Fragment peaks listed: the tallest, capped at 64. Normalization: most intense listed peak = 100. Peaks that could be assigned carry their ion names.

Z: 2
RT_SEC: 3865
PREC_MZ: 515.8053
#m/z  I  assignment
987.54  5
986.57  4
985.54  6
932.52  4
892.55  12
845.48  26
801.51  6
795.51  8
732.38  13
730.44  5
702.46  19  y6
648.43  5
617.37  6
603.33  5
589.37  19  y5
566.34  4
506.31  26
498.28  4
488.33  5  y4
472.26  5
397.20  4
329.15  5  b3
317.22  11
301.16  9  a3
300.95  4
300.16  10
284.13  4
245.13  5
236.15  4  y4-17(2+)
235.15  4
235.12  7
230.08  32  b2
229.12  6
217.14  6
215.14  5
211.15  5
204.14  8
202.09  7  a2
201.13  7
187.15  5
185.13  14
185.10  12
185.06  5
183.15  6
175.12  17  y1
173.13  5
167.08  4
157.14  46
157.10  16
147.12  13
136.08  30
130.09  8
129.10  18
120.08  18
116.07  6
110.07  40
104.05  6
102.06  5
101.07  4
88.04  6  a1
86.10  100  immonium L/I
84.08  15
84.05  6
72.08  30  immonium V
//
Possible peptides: {"DNVLTLSLR": "99%"}
Formula: C44H79N13O15
Monoisotopic mass: 1029.5819 Da
Precursor error: +13.8 ppm
Protein: Protein RRP5 homolog (PDCD11, Q14690)
Residues: 1290-1298
Taxon: Homo sapiens
Peptide ends: one end was not made by the enzyme

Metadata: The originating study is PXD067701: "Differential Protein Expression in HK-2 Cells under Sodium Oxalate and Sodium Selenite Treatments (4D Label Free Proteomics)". Sample from Homo sapiens. Sample details: strain: HK-2; material: cells. Proteolysis: trypsin. Note that the data were acquired on Q Exactive with HCD fragmentation.